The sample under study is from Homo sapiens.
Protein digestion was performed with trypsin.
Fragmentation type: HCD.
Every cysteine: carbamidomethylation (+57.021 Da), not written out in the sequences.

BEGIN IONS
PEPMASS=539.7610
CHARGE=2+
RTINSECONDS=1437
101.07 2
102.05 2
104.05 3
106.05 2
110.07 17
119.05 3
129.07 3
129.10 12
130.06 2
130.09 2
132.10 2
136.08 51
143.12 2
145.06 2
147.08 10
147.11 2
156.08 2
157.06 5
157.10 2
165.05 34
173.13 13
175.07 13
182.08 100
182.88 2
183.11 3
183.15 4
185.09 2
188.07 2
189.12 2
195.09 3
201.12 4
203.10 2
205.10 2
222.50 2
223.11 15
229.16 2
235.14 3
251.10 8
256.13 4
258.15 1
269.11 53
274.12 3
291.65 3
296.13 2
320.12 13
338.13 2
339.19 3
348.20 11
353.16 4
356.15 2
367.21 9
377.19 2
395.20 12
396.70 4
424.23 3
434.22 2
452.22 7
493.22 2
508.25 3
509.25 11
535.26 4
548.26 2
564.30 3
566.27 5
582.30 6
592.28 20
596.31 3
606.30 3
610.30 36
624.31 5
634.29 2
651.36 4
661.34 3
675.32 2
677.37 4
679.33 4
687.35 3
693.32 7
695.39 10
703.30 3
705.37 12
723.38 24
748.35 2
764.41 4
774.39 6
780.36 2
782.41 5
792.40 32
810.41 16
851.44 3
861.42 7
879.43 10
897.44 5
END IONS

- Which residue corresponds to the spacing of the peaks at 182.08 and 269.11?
  Gap of 87.03 observed, consistent with residue mass 87.03 for serine (S).

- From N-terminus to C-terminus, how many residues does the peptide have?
  Its length is 11 residues.

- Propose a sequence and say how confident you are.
  VGTHGGTLSSY
Confidence: secure, 99%

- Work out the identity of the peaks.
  {"110.07": "Imm-H", "129.10": "a2", "136.08": "Imm-Y", "147.08": "int(SS-CO)", "157.06": "int(SS-H2O)", "157.10": "b2", "173.13": "int(LS-CO)", "175.07": "int(SS)", "182.08": "y1", "183.11": "int(LS-H2O)", "195.09": "int(HG)", "201.12": "int(LS)", "251.10": "y2-H2O", "258.15": "b3", "269.11": "y2", "296.13": "int(GTH)", "338.13": "y3-H2O", "353.16": "int(GTHG)", "356.15": "y3", "367.21": "a4", "377.19": "b4-H2O", "395.20": "b4", "396.70": "b9-H2O^2", "424.23": "a5", "434.22": "b5-H2O", "452.22": "b5", "509.25": "b6", "582.30": "a7", "592.28": "b7-H2O", "610.30": "b7", "695.39": "a8", "705.37": "b8-H2O", "723.38": "b8", "792.40": "b9-H2O", "810.41": "b9", "879.43": "b10-H2O", "897.44": "b10"}

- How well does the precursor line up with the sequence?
  That is an error of -1.5 ppm, since the calculated m/z is 539.7618.